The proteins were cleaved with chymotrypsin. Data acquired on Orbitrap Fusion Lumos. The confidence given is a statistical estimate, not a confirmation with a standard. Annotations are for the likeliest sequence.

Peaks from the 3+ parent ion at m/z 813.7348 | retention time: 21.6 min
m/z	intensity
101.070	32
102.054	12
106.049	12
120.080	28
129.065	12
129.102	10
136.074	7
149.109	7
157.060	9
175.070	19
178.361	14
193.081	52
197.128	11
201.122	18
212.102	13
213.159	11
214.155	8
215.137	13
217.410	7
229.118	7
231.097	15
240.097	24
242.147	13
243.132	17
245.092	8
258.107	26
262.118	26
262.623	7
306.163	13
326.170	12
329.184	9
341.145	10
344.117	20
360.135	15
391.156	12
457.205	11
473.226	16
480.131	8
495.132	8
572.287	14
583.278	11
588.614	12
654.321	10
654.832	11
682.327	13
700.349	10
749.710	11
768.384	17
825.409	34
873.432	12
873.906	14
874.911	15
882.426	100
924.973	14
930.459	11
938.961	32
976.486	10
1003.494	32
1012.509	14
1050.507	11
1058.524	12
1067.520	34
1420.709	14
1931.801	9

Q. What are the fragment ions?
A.
Q immonium: 101.070
E immonium: 102.054
y1: 106.049
F immonium: 120.080
y2-H2O: 175.070
y2: 193.081
LT-H2O internal: 197.128
IS internal: 201.122
QI-CO internal: 214.155
LT internal: 215.137
ID internal: 229.118
TE internal: 231.097
EQ-H2O internal: 240.097
QI internal: 242.147
EL internal: 243.132
b2-NH3: 245.092
EQ internal: 258.107
b2: 262.118
y3: 306.163
DNN internal: 344.117
b3: 391.156
IDNN internal: 457.205
b11++: 654.321
b13++: 768.384
b14++: 825.409
b15-H2O++: 873.432
b15-NH3++: 873.906
b15++: 882.426
b16-NH3++: 930.459
b16++: 938.961
b8: 976.486
b17++: 1003.494
b18-H2O++: 1058.524
b18++: 1067.520
b12: 1420.709

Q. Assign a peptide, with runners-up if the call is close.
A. FNEKSKELTTEIDNNIEQISS
Probability correct: 99%
Other possibilities: none in contention